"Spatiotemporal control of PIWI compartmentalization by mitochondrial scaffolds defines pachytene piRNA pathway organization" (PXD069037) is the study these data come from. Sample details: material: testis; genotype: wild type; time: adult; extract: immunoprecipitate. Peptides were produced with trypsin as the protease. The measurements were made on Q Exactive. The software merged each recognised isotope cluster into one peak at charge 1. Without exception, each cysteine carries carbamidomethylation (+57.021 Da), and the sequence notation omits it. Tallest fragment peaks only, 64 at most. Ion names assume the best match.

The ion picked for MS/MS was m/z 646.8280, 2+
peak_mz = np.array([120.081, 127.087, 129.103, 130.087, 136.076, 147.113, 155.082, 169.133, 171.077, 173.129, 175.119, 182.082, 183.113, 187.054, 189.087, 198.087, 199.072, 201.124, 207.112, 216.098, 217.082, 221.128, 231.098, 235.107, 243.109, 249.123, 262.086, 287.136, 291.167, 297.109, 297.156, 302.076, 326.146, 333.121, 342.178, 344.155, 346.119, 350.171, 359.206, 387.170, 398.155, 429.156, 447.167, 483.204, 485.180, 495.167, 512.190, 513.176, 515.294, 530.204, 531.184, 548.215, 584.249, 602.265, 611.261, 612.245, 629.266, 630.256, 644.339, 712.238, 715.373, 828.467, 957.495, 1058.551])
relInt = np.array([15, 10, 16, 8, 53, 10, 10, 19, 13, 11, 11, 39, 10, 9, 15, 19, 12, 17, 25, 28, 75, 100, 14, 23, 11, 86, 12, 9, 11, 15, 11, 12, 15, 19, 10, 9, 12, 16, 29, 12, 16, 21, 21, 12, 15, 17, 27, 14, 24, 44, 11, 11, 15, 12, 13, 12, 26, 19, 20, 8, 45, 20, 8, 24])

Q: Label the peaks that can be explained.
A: 136.076 -> immonium Y | 175.119 -> y1 | 207.112 -> a2 | 235.107 -> b2 | 342.178 -> y3-NH3 | 359.206 -> y3 | 515.294 -> y5 | 644.339 -> y6 | 715.373 -> y7 | 828.467 -> y8 | 957.495 -> y9 | 1058.551 -> y10

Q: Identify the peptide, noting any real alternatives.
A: YATELAEGVPSR (confidence 99%)

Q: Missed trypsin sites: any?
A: Missed sites: 0.

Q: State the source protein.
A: Immunoglobulin kappa variable 14-130 (Igkv14-130, A0A0G2JF45), residues 72 to 83.

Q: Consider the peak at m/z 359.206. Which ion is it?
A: What appears at m/z 359.206 is y3, namely the last 3 residues (PSR), charge 1+.